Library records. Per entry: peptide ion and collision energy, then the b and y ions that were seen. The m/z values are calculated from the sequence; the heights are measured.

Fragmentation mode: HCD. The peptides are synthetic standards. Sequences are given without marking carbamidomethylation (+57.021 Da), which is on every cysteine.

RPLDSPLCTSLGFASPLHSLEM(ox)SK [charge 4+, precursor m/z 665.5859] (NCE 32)
147.1128 12 y(1)
234.1448 7 y(2)
285.1557 4 b(5)^2
333.6821 24 b(6)^2
381.1802 5 y(3)
390.2242 3 b(7)^2
424.2025 12 y(7)^2
470.2395 16 b(8)^2
482.2722 15 b(4)
510.2228 2 y(4)
520.7633 7 b(9)^2
529.2710 26 y(9)^2
564.2793 4 b(10)^2
569.3042 54 b(5)
572.7870 20 y(10)^2
608.3055 22 y(11)^2
623.3069 4 y(5)
665.3289 32 y(18)^3
681.8397 13 y(12)^2
710.3389 100 y(6)
710.3505 100 y(13)^2
758.3848 4 b(14)^2
766.8925 19 y(14)^2
779.4410 62 b(7)
809.3996 3 b(22)^3
810.4085 13 y(15)^2
847.3978 17 y(7)
860.9324 8 y(16)^2
939.4717 12 b(8)
940.9477 6 y(17)^2
960.4819 4 y(8)
1040.5193 9 b(9)
1057.5347 22 y(9)
1127.5514 11 b(10)
1144.5667 10 y(10)
1215.6038 6 y(11)
1297.6569 3 b(12)

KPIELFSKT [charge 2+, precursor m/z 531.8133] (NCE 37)
120.0655 64 y(1)
226.1550 44 b(2)
248.1605 67 y(2)
335.1925 41 y(3)
339.2391 47 b(3)
467.7658 21 y(8)^2
468.2816 42 b(4)
472.2842 9 b(8)^2
482.2609 49 y(4)
581.3657 69 b(5)
595.3450 31 y(5)
724.3876 45 y(6)
728.4341 79 b(6)
815.4662 100 b(7)
837.4716 36 y(7)
934.5244 80 y(8)
943.5612 7 b(8)

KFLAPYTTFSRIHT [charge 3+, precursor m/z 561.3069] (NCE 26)
120.0655 9 y(1)
257.1244 11 y(2)
276.1707 16 b(2)
279.1759 3 b(5)^2
380.7086 11 y(6)^2
389.2547 8 b(3)
411.2314 6 b(7)^2
431.2325 16 y(7)^2
460.2918 21 b(4)
481.7563 13 y(8)^2
526.3096 5 y(4)
557.3446 11 b(5)
563.2880 2 y(9)^2
611.8144 100 y(10)^2
613.3416 27 y(5)
647.3329 48 y(11)^2
656.8561 10 b(11)^2
703.8750 71 y(12)^2
713.3981 35 b(12)^2
720.4079 17 b(6)
760.4100 25 y(6)
777.4092 93 y(13)^2
781.9276 17 b(13)^2
821.4556 9 b(7)
861.4577 21 y(7)
922.5033 6 b(8)
962.5054 13 y(8)
1125.5687 2 y(9)
1222.6215 8 y(10)

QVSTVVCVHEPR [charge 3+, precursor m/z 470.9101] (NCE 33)
175.1190 11 y(1)
228.1343 8 b(2)
269.6403 21 y(4)^2
272.1717 100 y(2)
315.1663 1 b(3)
319.1745 7 y(5)^2
399.1898 35 y(6)^2
401.2143 22 y(3)
416.2140 1 b(4)
448.7240 51 y(7)^2
498.2582 31 y(8)^2
515.2824 1 b(5)
538.2732 63 y(4)
548.7820 10 y(9)^2
592.2980 18 y(10)^2
637.3416 33 y(5)
641.8323 1 y(11)^2
797.3723 53 y(6)
896.4407 26 y(7)
995.5091 6 y(8)
1096.5568 1 y(9)

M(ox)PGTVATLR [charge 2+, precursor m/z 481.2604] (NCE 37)
175.1190 63 y(1)
245.0954 20 b(2)
288.2030 7 y(2)
302.1169 3 b(3)
389.2507 19 y(3)
407.7427 13 y(8)^2
460.2878 93 y(4)
559.3562 51 y(5)
660.4039 55 y(6)
717.4254 100 y(7)
814.4781 50 y(8)

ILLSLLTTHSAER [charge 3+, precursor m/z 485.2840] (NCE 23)
175.1190 1 y(1)
227.1754 39 b(2)
300.1484 1 y(5)^2
304.1616 1 y(2)
340.2595 3 b(3)
350.6723 1 y(6)^2
375.1987 1 y(3)
401.1961 3 y(7)^2
427.2915 2 b(4)
457.7382 7 y(8)^2
462.2307 2 y(4)
496.8106 1 b(9)^2
514.2802 8 y(9)^2
540.3755 1 b(5)
557.7962 30 y(10)^2
599.2896 2 y(5)
614.3383 100 y(11)^2
653.4596 1 b(6)
670.8802 17 y(12)^2
700.3373 1 y(6)
801.3849 3 y(7)
914.4690 1 y(8)
1027.5531 1 y(9)
1114.5851 1 y(10)

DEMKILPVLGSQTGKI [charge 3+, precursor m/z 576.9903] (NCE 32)
132.1019 9 y(1)
245.0768 15 b(2)
260.1969 8 y(2)
317.2183 11 y(3)
365.6938 4 b(6)^2
376.1173 5 b(3)
402.2347 9 y(8)^2
414.2202 30 b(7)^2
418.2660 20 y(4)
463.7544 2 b(8)^2
500.2953 9 y(10)^2
504.2122 7 b(4)
546.3246 6 y(5)
617.2963 25 b(5)
633.3566 16 y(6)
690.3781 100 y(7)
730.3804 64 b(6)
803.4622 56 y(8)
827.4332 4 b(7)
902.5306 5 y(9)
926.5016 66 b(8)
999.5833 5 y(10)
1039.5856 4 b(9)

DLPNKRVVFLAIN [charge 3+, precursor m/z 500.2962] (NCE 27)
133.0608 100 y(1)
229.1183 21 b(2)
246.1448 16 y(2)
535.3113 3 b(9)^2
587.3588 2 y(10)^2
591.8533 12 b(10)^2
627.3719 42 b(11)^2
683.9139 14 b(12)^2
1253.7365 4 b(11)

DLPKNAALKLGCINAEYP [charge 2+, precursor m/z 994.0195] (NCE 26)
116.0706 4 y(1)
229.1183 3 b(2)
279.1339 16 y(2)
568.3090 5 b(5)
639.3461 8 b(6)
710.3687 6 y(13)^2
710.3832 6 b(7)
754.9163 7 b(14)^2
790.4349 9 b(15)^2
823.4672 15 b(8)
854.9562 51 b(16)^2
879.9640 37 y(16)^2
936.4879 100 b(17)^2
936.5060 100 y(17)^2
951.5622 7 b(9)
1064.6462 6 b(10)
1164.5718 7 y(10)

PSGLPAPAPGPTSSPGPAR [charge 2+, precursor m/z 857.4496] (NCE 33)
175.1190 15 y(1)
185.0921 17 b(2)
242.1135 55 b(3)
355.1976 36 b(4)
400.2303 9 y(4)
435.2274 7 y(9)^2
452.2504 12 b(5)
497.2831 15 y(5)
512.2645 49 y(11)^2
523.2875 20 b(6)
547.7831 5 y(12)^2
596.3094 25 y(13)^2
631.8280 7 y(14)^2
680.3544 19 y(15)^2
691.3774 8 b(8)
736.8964 5 y(16)^2
869.4476 7 y(9)
926.4690 8 y(10)
1023.5218 87 y(11)
1094.5588 11 y(12)
1191.6117 75 y(13)
1262.6488 14 y(14)
1359.7015 100 y(15)

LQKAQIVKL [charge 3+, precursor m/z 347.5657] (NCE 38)
132.1019 26 y(1)
242.1499 29 b(2)
260.1969 100 y(2)
359.2653 24 y(3)
370.2449 3 b(3)
441.2820 25 b(4)
472.3493 6 y(4)
569.3406 6 b(5)
600.4079 2 y(5)
671.4450 4 y(6)
682.4246 2 b(6)